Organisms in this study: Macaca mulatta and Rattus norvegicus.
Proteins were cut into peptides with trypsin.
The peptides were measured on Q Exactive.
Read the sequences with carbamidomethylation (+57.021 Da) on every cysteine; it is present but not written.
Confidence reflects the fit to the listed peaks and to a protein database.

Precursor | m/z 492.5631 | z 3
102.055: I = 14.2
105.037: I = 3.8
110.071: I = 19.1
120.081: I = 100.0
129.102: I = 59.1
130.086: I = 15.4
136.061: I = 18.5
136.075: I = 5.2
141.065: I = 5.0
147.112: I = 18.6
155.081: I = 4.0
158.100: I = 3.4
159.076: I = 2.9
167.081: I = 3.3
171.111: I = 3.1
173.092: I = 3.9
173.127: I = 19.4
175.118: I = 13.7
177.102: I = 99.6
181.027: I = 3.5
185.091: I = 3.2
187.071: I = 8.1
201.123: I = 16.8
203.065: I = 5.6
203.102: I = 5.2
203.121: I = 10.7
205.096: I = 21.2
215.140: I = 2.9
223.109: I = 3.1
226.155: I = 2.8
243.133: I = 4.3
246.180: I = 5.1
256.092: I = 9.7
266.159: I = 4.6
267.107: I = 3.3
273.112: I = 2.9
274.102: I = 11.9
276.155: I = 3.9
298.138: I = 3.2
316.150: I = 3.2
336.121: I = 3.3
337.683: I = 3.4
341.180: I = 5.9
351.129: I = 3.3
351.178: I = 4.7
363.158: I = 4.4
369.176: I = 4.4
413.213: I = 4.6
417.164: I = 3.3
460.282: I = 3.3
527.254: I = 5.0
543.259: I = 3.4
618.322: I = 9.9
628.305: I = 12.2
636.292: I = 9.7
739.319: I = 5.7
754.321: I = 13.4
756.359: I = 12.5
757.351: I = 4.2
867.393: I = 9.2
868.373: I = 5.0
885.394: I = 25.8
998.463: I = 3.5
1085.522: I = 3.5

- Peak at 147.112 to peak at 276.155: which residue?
  That is a gap of 129.043, so it matches glutamate (E) (residue mass 129.043).

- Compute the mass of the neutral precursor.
  The neutral mass is 1474.667 Da, from (m/z − 1.00728) × 3.

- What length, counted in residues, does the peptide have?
  Residues: 13.

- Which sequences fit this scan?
  GFADSLEQTNHEK [high]

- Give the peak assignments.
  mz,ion
120.081,F immonium
177.102,a(2)
129.102,y(1)-18
885.394,y(7)
205.096,b(2)
173.127,SL-28 internal
110.071,H immonium
147.112,y(1)
201.123,SL internal
130.086,y(1)-17
102.055,E immonium
756.359,y(6)
628.305,y(5)
274.102,ADS internal
636.292,y(11)(2+)
256.092,ADS-18 internal
867.393,y(7)-18
187.071,AD internal
203.065,DS internal
868.373,y(7)-17
527.254,y(4)
413.213,y(3)
243.133,LE internal
276.155,y(2)
1085.522,y(9)
543.259,y(9)(2+)
267.107,HE internal
298.138,DSL-18 internal
316.150,DSL internal
159.076,AD-28 internal
215.140,LE-28 internal

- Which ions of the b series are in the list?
  b2.